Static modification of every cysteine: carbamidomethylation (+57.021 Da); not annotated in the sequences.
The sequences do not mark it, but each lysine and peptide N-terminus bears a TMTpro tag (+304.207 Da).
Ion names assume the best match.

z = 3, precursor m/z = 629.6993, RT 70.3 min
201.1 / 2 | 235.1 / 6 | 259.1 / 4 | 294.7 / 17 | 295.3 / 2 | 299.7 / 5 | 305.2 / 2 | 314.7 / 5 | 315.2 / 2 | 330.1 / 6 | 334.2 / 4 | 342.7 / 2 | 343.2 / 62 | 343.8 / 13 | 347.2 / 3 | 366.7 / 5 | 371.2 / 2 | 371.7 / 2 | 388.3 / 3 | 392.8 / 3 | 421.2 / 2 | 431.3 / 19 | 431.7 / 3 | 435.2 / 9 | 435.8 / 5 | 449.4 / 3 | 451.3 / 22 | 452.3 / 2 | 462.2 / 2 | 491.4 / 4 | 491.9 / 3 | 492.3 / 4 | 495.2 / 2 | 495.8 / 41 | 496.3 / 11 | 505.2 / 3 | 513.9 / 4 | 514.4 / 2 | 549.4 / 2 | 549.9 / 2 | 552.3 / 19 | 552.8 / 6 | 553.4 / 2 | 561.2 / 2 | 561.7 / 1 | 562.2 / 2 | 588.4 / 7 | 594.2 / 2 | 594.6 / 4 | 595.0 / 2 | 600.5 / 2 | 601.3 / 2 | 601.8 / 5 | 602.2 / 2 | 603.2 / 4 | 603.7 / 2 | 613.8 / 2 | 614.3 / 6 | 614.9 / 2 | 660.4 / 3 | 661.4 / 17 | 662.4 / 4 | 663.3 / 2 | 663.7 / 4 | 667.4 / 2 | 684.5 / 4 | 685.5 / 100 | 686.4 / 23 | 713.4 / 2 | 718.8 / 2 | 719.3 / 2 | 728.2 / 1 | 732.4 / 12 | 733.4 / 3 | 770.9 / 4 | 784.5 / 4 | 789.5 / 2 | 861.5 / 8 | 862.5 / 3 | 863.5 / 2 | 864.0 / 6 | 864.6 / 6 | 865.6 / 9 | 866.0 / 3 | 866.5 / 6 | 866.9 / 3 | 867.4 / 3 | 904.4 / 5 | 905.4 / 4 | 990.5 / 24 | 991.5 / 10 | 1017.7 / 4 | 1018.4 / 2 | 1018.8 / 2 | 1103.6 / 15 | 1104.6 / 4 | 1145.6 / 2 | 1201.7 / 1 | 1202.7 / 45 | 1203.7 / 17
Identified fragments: 451.3 is y1; 588.4 is y2; 294.7 is y2^2; 685.5 is y3; 784.5 is y4; 392.8 is y4^2; 513.9 is y6^2; 661.4 is b4; 732.4 is b5; 861.5 is b6; 431.3 is b6^2; 990.5 is b7; 495.8 is b7^2; 1103.6 is b8; 552.3 is b8^2; 1202.7 is b9; 601.8 is b9^2; 343.2 is y6^3 or y3^2; 452.3 is y1 13C; 662.4 is b4 13C; 686.4 is y3 13C; 733.4 is b5 13C; 862.5 is b6 13C; 991.5 is b7 13C; 1104.6 is b8 13C; 1203.7 is b9 13C
Rank 1: AEGVAEELVPHK
Estimated confidence: 0.99
Chemical formula: C72[13C]14H141N17[15N]4O25; Theoretical neutral mass: 1886.0759 Da; Precursor error: +0.1 ppm; Bonds covered: 8 of 11; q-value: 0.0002; Protein: Glucose-6-phosphate isomerase (pgi, A0A291Q622); Location: 450-461

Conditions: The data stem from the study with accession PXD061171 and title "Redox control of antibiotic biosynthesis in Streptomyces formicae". Material from Streptomyces formicae was analysed. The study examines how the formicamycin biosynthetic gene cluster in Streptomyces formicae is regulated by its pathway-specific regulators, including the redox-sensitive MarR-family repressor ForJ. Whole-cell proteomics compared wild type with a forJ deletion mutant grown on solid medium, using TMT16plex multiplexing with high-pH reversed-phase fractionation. Conditions of this sample: material: whole-cell biomass; medium: SFM agar; time: 5 days growth. Enzyme: trypsin. Acquisition: CID on Orbitrap Eclipse. Fragment tolerance: 0.5 m/z.